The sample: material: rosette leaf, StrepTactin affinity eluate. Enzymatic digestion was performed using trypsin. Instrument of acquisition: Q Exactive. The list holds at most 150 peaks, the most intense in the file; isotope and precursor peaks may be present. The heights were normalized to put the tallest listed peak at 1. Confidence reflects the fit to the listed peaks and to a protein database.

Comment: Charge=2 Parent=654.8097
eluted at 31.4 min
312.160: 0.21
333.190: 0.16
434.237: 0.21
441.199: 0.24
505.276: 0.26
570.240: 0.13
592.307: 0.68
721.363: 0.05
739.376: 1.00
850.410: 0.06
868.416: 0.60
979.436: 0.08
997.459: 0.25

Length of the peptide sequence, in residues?
Number of residues: 12.

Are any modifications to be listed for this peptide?
Yes, as follows: cyclisation to pyroglutamate on the N-terminus.

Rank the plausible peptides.
[Gln->pyro-Glu]-QSIEEFSATGTR
Posterior probability: 0.99

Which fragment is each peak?
333.190 y3 | 434.237 y4 | 505.276 y5 | 592.307 y6 | 739.376 y7 | 868.416 y8 | 997.459 y9 | 312.160 b3 | 441.199 b4 | 570.240 b5 | 721.363 y7-H2O | 850.410 y8-H2O | 979.436 y9-H2O

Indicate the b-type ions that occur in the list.
b3, b4 and b5.

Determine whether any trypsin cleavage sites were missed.
Missed cleavages: none.